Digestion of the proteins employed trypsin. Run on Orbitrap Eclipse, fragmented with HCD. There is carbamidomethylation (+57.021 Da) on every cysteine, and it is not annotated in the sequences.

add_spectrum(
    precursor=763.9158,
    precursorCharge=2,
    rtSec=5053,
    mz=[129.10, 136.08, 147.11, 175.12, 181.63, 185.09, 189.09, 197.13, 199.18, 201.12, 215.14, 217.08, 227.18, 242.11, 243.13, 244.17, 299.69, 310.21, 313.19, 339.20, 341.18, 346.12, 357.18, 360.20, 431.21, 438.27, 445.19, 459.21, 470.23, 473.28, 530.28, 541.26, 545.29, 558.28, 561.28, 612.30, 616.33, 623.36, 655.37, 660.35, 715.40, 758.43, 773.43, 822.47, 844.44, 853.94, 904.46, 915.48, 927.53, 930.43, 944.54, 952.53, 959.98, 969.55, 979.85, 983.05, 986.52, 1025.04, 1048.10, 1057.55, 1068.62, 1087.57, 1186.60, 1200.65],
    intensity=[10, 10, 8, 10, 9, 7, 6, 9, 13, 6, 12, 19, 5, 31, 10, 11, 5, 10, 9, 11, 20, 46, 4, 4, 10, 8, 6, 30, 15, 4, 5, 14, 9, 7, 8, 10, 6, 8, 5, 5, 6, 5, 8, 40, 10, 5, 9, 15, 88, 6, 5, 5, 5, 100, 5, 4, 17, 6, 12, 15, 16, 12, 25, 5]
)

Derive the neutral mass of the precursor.
In daltons, 1525.817, from (m/z − 1.00728) × 2.

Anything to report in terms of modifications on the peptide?
None to report.

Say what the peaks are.
129.10 y1-H2O, 147.11 y1, 189.09 a2, 217.08 b2, 310.21 internal IVP, 346.12 b3, 431.21 a4, 459.21 b4, 530.28 a5, 558.28 b5, 561.28 y4, 660.35 y5, 773.43 y6, 952.53 y8-NH3, 969.55 y8, 1068.62 y9

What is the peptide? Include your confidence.
SEEIVPVLVNNWK (almost certain, 99%)

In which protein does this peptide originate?
Multidrug resistance-associated protein 1 (Abcc1, A0A9J7EZT7), residues 277 to 289; it is shared, with other genes numbering 1.